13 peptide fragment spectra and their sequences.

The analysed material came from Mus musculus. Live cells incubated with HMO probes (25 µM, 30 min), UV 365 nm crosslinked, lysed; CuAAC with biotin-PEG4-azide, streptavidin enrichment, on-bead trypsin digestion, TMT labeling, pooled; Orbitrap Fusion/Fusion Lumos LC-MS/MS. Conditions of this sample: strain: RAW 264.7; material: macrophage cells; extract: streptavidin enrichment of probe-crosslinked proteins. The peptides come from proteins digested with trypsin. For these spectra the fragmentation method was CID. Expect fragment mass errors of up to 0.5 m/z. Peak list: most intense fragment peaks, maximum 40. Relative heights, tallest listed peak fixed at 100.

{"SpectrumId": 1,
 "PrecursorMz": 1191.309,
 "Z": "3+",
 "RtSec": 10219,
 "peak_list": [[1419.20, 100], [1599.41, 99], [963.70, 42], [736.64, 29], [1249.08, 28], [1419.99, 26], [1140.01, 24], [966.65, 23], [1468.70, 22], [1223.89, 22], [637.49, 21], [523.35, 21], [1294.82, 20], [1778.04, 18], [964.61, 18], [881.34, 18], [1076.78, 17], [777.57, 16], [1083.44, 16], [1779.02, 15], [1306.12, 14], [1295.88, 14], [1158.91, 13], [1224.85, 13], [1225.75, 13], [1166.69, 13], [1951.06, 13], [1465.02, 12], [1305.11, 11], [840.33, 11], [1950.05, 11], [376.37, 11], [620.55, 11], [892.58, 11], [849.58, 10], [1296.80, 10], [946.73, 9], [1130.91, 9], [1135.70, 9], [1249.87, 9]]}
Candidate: [+229.1629]-SSFLLDNQNSQNTVTASAGIAFLNIVNFK[+229.1629]
Confidence: 0.99
PTMs: a TMT 6/10/11-plex tag on the N-terminus and a TMT 6/10/11-plex tag on K29
Theoretical neutral mass: 3570.9088 Da
Backbone bonds with an ion: 14 of 28
Peak assignments:
y(1) 376.37
y(2) or a(3) 523.35
y(3)-NH3 620.55
y(3) 637.49
y(4) 736.64
b(5) 777.57
y(5) 849.58
b(6) 892.58
y(6)-NH3 946.73
y(6) 963.70
y(6)+i 964.61
b(16)-H2O^2 966.65
y(7) 1076.78
b(19)^2 1083.44
b(20)-H2O^2 1130.91
b(20)^2 1140.01
y(8) 1223.89
y(8)+i 1224.85
b(22)^2 1249.08
y(9) 1294.82
y(9)+i 1295.88
b(23)^2 1305.11
b(25)^2 1419.20
y(11) 1465.02
b(26)^2 1468.70
b(14) 1778.04
b(14)+i 1779.02
b(16) 1950.05
b(16)+i 1951.06

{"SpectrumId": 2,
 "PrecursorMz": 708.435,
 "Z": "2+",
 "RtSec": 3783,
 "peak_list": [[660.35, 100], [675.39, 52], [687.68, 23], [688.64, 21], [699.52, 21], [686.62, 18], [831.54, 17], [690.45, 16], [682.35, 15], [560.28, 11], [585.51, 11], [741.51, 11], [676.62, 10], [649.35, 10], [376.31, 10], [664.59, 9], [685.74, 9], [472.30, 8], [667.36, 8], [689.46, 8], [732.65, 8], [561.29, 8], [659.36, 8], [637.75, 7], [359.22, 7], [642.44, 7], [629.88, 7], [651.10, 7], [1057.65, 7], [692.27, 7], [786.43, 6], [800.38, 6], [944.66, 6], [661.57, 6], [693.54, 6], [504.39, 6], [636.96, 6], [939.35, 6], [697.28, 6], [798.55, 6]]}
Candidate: [+229.1629]-EIIGVGNQK[+229.1629]
Confidence: 0.99
PTMs: a TMT 6/10/11-plex tag on the N-terminus and a TMT 6/10/11-plex tag on K9
Theoretical neutral mass: 1414.8550 Da
Backbone bonds with an ion: 8 of 8
Peak assignments:
b(1) 359.22
y(1) 376.31
b(2) 472.30
y(2) 504.39
b(3) 585.51
b(4) 642.44
y(4) 675.39
precursor-H2O^2 699.52
b(5) 741.51
b(6) 798.55
y(6) 831.54
y(7) 944.66
y(8) 1057.65

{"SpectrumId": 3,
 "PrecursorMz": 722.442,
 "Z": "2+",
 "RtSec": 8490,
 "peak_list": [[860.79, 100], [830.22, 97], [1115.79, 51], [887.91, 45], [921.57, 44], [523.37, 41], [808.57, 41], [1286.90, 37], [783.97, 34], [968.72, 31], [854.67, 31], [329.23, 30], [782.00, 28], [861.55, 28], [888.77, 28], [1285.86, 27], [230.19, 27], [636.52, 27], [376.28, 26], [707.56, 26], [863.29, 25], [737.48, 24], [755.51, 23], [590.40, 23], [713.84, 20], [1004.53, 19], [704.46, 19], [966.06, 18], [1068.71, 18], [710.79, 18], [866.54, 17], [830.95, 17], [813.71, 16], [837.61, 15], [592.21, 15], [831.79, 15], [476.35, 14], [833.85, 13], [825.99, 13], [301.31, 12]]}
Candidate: [+229.1629]-VFNFALFK[+229.1629]
Confidence: 0.99
PTMs: a TMT 6/10/11-plex tag on the N-terminus and a TMT 6/10/11-plex tag on K8
Theoretical neutral mass: 1442.8692 Da
Backbone bonds with an ion: 7 of 7
Peak assignments:
a(1) 301.31
b(1) 329.23
y(1) 376.28
b(2) 476.35
y(2) 523.37
b(3) 590.40
y(3) 636.52
y(4) 707.56
precursor-H2O^2 713.84
b(4) 737.48
b(5) 808.57
y(5)-NH3 837.61
y(5) 854.67
b(6) 921.57
y(6) 968.72
b(7) 1068.71
y(7) 1115.79

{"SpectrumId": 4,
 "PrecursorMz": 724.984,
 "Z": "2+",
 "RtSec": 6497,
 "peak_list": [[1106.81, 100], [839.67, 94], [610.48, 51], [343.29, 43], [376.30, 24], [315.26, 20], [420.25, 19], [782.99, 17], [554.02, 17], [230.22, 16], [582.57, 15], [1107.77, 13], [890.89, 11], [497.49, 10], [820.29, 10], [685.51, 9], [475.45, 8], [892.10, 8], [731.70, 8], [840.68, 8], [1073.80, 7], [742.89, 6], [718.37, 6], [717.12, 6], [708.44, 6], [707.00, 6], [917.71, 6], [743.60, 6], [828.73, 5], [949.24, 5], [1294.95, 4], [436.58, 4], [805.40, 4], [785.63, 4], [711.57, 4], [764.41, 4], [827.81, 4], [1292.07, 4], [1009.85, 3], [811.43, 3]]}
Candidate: [+229.1629]-LPGLPGPLVK[+229.1629]
Confidence: 0.99
PTMs: a TMT 6/10/11-plex tag on the N-terminus and a TMT 6/10/11-plex tag on K10
Theoretical neutral mass: 1447.9532 Da
Backbone bonds with an ion: 7 of 9
Peak assignments:
a(1) 315.26
b(1) 343.29
y(1) 376.30
y(6)^2 420.25
y(2) 475.45
b(3) 497.49
y(9)^2 554.02
a(4) 582.57
b(4) 610.48
y(4) 685.51
y(6) 839.67
y(6)+i 840.68
y(8) 1009.85
b(9) 1073.80
y(9) 1106.81
y(9)+i 1107.77

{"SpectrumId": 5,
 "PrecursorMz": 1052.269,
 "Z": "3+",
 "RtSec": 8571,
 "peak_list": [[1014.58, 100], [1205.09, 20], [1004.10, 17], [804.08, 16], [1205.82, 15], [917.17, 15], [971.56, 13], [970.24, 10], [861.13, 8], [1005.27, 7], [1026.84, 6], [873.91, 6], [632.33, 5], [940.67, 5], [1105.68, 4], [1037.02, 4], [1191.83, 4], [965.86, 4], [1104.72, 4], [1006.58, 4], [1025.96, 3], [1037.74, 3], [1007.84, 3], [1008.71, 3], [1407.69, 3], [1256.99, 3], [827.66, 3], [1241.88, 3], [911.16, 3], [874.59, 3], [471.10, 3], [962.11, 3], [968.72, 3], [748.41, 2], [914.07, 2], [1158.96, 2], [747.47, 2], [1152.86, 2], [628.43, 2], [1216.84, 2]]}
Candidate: [+229.1629]-ISVVQALVLTQQYHQLK[+229.1629]PIEYEP
Confidence: 0.90
PTMs: a TMT 6/10/11-plex tag on the N-terminus and a TMT 6/10/11-plex tag on K17
Theoretical neutral mass: 3153.7844 Da
Backbone bonds with an ion: 6 of 22
Peak assignments:
b(4) 628.43
y(5)-H2O 632.33
y(6) 747.47
b(6) 827.66
b(7) 940.67
y(7) 1104.72
b(9) 1152.86
b(17)^2 1205.09

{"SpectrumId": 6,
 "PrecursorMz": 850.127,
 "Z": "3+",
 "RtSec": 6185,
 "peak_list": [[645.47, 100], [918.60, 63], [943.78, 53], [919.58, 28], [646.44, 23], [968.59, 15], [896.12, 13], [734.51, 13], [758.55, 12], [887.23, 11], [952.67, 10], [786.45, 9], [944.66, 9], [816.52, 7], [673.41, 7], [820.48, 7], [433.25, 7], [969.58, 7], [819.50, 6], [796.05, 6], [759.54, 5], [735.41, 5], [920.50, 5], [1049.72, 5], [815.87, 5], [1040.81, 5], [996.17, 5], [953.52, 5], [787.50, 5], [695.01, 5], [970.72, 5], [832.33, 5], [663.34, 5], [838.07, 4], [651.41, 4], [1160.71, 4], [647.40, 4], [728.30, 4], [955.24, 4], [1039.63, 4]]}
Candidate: [+229.1629]-GVNYALAPGSQTSDLSLPDGK[+229.1629]
Confidence: 0.90
PTMs: a TMT 6/10/11-plex tag on the N-terminus and a TMT 6/10/11-plex tag on K21
Theoretical neutral mass: 2547.3586 Da
Backbone bonds with an ion: 8 of 20
Peak assignments:
y(2) 433.25
y(4) 645.47
b(4) 663.34
b(12)^2 695.01
b(5) 734.51
b(5)+i 735.41
y(5) 758.55
y(5)+i 759.54
b(14)^2 796.05
b(16)-H2O^2 887.23
b(16)^2 896.12
b(7) 918.60
b(7)+i 919.58
y(17)^2 943.78
b(17)^2 952.67
b(19)-H2O^2 1049.72
y(9) 1160.71

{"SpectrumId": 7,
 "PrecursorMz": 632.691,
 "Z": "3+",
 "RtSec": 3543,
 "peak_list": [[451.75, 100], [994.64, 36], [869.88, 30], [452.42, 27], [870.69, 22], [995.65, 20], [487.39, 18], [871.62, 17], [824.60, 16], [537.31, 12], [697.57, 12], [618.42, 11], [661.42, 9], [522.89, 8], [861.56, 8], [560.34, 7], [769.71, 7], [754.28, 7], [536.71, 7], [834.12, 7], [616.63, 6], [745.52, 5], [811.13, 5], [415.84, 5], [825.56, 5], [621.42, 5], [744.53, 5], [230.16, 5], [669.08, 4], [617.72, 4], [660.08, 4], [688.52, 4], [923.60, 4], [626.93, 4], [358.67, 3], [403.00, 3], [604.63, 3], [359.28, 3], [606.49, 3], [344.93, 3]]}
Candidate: [+229.1629]-EK[+229.1629]ADAVYTGLNTR
Confidence: 0.99
PTMs: a TMT 6/10/11-plex tag on the N-terminus and a TMT 6/10/11-plex tag on K2
Theoretical neutral mass: 1895.0518 Da
Backbone bonds with an ion: 10 of 12
Peak assignments:
b(1) 359.28
b(4)^2 451.75
b(5)^2 487.39
b(6)^2 537.31
y(5) 560.34
b(7)^2 618.42
precursor-H2O^3 626.93
b(8)-H2O^2 660.08
y(6) 661.42
b(8)^2 669.08
b(9)^2 697.57
b(10)^2 754.28
b(11)^2 811.13
y(7) 824.60
y(7)+i 825.56
b(12)^2 861.56
y(8) 923.60
y(9) 994.64
y(9)+i 995.65

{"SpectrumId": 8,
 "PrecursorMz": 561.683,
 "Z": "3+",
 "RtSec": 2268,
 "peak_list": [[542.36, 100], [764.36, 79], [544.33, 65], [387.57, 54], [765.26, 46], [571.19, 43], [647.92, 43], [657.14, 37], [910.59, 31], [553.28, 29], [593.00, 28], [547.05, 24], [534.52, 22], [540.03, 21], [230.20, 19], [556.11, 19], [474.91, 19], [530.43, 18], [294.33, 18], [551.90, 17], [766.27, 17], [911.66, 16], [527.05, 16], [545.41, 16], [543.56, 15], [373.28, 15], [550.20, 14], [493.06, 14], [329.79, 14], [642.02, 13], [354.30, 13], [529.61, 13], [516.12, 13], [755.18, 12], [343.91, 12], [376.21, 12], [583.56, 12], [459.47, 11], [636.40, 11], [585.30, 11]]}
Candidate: [+229.1629]-K[+229.1629]VSPNVTQPVR
Confidence: 0.99
PTMs: a TMT 6/10/11-plex tag on the N-terminus and a TMT 6/10/11-plex tag on K1
Theoretical neutral mass: 1682.0245 Da
Backbone bonds with an ion: 8 of 10
Peak assignments:
b(1)^2 294.33
b(2)^2 343.91
y(3)-NH3 354.30
b(3)^2 387.57
b(5)^2 493.06
b(6)^2 542.36
b(7)^2 593.00
b(8)-H2O^2 647.92
b(8)^2 657.14
b(10)^2 755.18
y(8) 910.59
y(8)+i 911.66

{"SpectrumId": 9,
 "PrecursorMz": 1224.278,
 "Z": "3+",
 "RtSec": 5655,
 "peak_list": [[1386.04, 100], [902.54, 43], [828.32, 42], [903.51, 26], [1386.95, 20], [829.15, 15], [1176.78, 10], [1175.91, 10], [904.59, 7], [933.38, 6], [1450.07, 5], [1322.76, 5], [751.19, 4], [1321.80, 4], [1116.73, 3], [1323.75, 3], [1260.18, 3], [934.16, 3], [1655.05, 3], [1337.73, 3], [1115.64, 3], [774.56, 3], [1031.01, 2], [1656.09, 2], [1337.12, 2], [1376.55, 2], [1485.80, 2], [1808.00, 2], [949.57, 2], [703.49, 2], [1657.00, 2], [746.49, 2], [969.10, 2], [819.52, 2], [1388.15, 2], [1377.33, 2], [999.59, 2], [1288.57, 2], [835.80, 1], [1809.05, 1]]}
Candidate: [+229.1629]-ETNEAQPPGPAPSDDAPLPGPGPSDVSDVAAEK[+229.1629]
Confidence: 0.90
PTMs: a TMT 6/10/11-plex tag on the N-terminus and a TMT 6/10/11-plex tag on K33
Theoretical neutral mass: 3669.8052 Da
Backbone bonds with an ion: 8 of 32
Peak assignments:
b(4) 703.49
y(13)^2 751.19
b(5) 774.56
y(15)^2 828.32
b(6) 902.54
b(6)+i 903.51
y(17)^2 933.38
b(7) 999.59
y(22)^2 1175.91
b(11) 1321.80
y(26)^2 1337.12
y(27)-H2O^2 1376.55
y(15) 1655.05
y(15)+i 1656.09

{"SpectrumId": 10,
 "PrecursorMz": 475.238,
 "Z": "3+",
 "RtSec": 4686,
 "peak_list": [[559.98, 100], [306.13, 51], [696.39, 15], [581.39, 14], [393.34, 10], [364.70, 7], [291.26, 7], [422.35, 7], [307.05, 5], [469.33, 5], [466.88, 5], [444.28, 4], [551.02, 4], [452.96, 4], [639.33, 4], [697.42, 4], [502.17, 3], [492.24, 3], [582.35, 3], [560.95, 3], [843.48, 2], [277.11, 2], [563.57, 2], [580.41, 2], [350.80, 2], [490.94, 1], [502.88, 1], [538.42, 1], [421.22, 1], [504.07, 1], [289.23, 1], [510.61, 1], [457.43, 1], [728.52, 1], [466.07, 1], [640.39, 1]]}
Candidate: [+229.1629]-VDHFGFADMR
Confidence: 0.99
PTMs: a TMT 6/10/11-plex tag on the N-terminus
Theoretical neutral mass: 1422.6917 Da
Backbone bonds with an ion: 6 of 9
Peak assignments:
b(3)^2 291.26
y(2) 306.13
b(4)^2 364.70
b(5)^2 393.34
y(7)^2 422.35
b(2) 444.28
b(6)^2 466.88
y(4) 492.24
b(8)^2 559.98
b(3) 581.39
b(3)+i 582.35
y(5) 639.33
y(5)+i 640.39
y(6) 696.39
y(6)+i 697.42
y(7) 843.48

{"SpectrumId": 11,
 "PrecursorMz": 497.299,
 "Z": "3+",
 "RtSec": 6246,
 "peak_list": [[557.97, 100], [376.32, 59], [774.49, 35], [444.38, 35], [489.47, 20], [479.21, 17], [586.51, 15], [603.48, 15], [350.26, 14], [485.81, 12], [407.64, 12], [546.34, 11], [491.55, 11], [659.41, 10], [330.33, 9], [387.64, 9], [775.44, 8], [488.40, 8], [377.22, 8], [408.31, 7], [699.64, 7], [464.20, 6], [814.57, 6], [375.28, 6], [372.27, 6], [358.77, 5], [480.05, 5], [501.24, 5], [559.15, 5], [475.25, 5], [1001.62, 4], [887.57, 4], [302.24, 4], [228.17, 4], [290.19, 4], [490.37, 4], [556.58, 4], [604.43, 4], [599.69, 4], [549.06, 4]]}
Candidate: [+229.1629]-MNALDLNLK[+229.1629]
Confidence: 0.99
PTMs: a TMT 6/10/11-plex tag on the N-terminus and a TMT 6/10/11-plex tag on K9
Theoretical neutral mass: 1488.8740 Da
Backbone bonds with an ion: 7 of 8
Peak assignments:
y(3)^2 302.24
b(4)^2 330.33
y(4)^2 358.77
y(1) 376.32
y(1)+i 377.22
b(5)^2 387.64
y(5)-H2O^2 or y(5)-NH3^2 407.64
b(6)^2 444.38
b(2) 475.25
y(2) 489.47
y(2)+i 490.37
precursor-H2O^3 491.55
b(7)^2 501.24
b(3) 546.34
b(8)-H2O^2 549.06
y(8)-H2O^2 556.58
b(8)^2 557.97
y(3)-NH3 586.51
y(3) 603.48
y(3)+i 604.43
b(4) 659.41
b(5) 774.49
b(5)+i 775.44
y(5)-NH3 814.57
b(6) 887.57
b(7) 1001.62

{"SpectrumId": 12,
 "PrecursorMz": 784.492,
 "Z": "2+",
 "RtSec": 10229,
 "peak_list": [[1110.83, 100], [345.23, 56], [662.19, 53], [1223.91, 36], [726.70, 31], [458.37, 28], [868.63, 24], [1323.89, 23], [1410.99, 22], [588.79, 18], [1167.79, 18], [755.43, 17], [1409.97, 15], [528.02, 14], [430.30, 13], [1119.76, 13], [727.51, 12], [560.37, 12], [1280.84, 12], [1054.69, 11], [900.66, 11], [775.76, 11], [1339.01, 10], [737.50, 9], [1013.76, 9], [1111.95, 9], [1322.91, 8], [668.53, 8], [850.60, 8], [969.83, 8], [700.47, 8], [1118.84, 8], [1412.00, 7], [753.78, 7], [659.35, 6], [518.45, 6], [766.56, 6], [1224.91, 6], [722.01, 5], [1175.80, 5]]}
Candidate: [+229.1629]-DLPLSIWLLLR
Confidence: 0.99
PTMs: a TMT 6/10/11-plex tag on the N-terminus
Theoretical neutral mass: 1566.9700 Da
Backbone bonds with an ion: 9 of 10
Peak assignments:
b(1) 345.23
a(2) 430.30
b(2) 458.37
b(4) 668.53
y(5) 700.47
b(5)-H2O 737.50
b(5) 755.43
precursor-H2O^2 775.76
b(6)-H2O 850.60
b(6) 868.63
y(7) 900.66
y(8) 1013.76
b(7) 1054.69
y(9) 1110.83
y(9)+i 1111.95
b(8) 1167.79
y(10) 1223.91
y(10)+i 1224.91
b(9) 1280.84

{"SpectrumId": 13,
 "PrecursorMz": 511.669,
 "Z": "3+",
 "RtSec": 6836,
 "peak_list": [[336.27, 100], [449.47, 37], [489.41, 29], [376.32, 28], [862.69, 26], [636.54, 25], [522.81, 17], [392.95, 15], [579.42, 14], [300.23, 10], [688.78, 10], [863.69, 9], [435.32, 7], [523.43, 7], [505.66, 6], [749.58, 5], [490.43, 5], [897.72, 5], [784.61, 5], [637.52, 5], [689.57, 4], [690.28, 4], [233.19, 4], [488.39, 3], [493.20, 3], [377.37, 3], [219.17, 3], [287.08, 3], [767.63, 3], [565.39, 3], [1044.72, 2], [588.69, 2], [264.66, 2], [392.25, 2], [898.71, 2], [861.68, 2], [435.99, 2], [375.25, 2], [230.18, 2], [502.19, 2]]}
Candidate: [+229.1629]-RGLDLLFLK[+229.1629]
Confidence: 0.99
PTMs: a TMT 6/10/11-plex tag on the N-terminus and a TMT 6/10/11-plex tag on K9
Theoretical neutral mass: 1531.9856 Da
Backbone bonds with an ion: 5 of 8
Peak assignments:
b(4)^2 336.27
y(4)^2 375.25
y(1) 376.32
y(1)+i 377.37
b(5)^2 392.95
b(6)^2 449.47
y(2) 489.41
y(2)+i 490.43
b(7)^2 522.81
b(8)^2 579.42
y(3) 636.54
y(3)+i 637.52
y(4) 749.58
b(5) 784.61
y(5) 862.69
y(5)+i 863.69
b(6) 897.72
b(6)+i 898.71
b(7) 1044.72